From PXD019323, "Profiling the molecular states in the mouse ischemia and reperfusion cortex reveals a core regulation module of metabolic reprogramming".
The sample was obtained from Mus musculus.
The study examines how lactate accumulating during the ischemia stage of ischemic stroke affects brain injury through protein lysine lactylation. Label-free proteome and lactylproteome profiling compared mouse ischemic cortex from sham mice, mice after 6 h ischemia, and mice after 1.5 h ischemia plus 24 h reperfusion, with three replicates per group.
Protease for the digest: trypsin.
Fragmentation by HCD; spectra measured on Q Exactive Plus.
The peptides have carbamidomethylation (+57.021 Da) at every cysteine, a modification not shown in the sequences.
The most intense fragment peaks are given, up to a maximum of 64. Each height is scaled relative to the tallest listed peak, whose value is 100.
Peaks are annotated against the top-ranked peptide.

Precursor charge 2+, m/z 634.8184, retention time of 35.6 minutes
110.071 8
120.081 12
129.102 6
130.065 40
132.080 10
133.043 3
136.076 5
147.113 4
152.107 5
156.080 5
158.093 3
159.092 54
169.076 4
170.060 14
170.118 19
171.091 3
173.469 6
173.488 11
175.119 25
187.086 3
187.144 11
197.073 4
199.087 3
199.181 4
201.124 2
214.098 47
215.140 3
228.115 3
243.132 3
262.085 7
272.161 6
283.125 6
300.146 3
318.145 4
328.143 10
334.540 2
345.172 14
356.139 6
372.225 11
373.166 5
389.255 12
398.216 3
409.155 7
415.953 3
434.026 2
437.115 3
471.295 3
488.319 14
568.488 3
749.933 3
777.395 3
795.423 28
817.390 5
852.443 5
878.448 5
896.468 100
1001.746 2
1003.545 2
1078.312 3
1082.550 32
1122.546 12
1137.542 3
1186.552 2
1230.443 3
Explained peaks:
| m/z | ion |
|---|---|
| 120.081 | imm. F |
| 133.043 | imm. C(cam) |
| 158.093 | y(1)-NH3 |
| 159.092 | imm. W |
| 175.119 | y(1) |
| 262.085 | TC internal |
| 345.172 | a(2) |
| 372.225 | y(2)-NH3 |
| 373.166 | b(2) |
| 389.255 | y(2) |
| 398.216 | y(5)^2 |
| 409.155 | TCF internal |
| 471.295 | y(3)-NH3 |
| 488.319 | y(3) |
| 795.423 | y(5) |
| 878.448 | y(6)-H2O |
| 896.468 | y(6) |
| 1082.550 | y(7) |
Rank 1: WWTCFVK(+86.04)R (0.90)
Formula: C61H85N15O13S
Calculated mass: 1267.6172 Da
Precursor error: +4.0 ppm
Protein: Actin-related protein 2/3 complex subunit 3 (Arpc3, Q9JM76)
Residues: 159-166
Taxon: Mus musculus
Measured neutral mass: 1267.622 Da
Order taken from the database: C4-F5